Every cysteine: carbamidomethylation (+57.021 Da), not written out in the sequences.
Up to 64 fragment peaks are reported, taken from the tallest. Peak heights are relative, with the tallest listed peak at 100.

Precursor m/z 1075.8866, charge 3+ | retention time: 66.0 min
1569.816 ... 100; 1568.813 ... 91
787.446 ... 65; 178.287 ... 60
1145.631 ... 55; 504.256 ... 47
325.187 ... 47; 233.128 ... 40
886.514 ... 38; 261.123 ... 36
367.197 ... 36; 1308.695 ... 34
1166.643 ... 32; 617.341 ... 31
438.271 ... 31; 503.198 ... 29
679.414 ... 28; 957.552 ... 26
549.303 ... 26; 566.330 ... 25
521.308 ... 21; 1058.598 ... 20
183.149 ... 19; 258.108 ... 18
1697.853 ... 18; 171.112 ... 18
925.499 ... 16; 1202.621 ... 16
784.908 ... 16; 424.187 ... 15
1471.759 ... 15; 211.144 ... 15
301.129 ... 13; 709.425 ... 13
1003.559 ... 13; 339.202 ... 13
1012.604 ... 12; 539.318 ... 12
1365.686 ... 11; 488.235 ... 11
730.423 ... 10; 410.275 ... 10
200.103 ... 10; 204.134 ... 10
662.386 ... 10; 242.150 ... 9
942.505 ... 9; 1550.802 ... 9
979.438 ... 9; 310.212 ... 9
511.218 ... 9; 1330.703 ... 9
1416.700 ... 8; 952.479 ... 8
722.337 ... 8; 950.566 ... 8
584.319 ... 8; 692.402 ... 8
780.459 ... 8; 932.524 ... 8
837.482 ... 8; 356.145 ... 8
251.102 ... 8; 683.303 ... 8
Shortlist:
1) IGAPLNITGLTDYAQEPYYSTAVGLLHYGK | 99%
Mods: none
Calculated mass: 3224.6394 Da
Explained peaks: y14 13C = 1569.816; y14 = 1568.813; y7 = 787.446; y11 = 1145.631; y4 = 504.256; internal PLN = 325.187; internal PY-CO = 233.128; y8 = 886.514; internal PY = 261.123; y3 = 367.197; y12 = 1308.695; b12 = 1166.643; y5 = 617.341; internal PLNI = 438.271; b7 = 679.414; y9 = 957.552; b6-NH3 = 549.303; b6 = 566.330; y10 = 1058.598; internal PL-CO = 183.149; internal QE = 258.108; y15 = 1697.853; b2 = 171.112; y14^2 = 784.908; internal PYY = 424.187; y13 = 1471.759; internal PL = 211.144; internal HY = 301.129; b4 = 339.202; internal PLNIT = 539.318; y6 = 730.423; internal AQ = 200.103; y2 = 204.134; b7-NH3 = 662.386; b3 = 242.150; y14-H2O = 1550.802; internal PYYS = 511.218; b10 = 950.566; b8 = 780.459; b9 = 837.482; internal YS = 251.102; internal PYYSTA = 683.303

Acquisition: Source species: Escherichia coli. The sample: run type: fraction series; strain: K12; material: affinity pull-down eluate from cell lysate; genotype: SPA-tagged yacL; treatment: anti-FLAG pull-down, bait YacL; extract: sulfo-SDA crosslinked tryptic peptides, peptide size exclusion fraction; fraction: SEC fraction 06. enzyme=trypsin. The instrument was Orbitrap Fusion Lumos.